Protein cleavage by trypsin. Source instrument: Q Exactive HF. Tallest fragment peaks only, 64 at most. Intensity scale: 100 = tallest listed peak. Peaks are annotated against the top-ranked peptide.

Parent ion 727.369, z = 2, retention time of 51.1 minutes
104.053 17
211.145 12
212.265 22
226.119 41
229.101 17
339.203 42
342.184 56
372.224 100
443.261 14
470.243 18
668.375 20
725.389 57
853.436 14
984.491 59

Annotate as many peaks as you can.
372.224: y3 +PQK
443.261: y4 +A
668.375: y6 +PQ
725.389: y7 +G
984.491: y9 +MQ
229.101: b2 +MP
342.184: b3 +L
470.243: b4 +Q
211.145: PL internal
226.119: PQ internal
339.203: PLQ internal
104.053: immonium M

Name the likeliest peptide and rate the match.
MPLQMQGPQAPQK, probability 99%

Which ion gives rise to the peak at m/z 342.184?
The peak at m/z 342.184 is the ion b3, which here means the first 3 residues (MPL), charge 1+.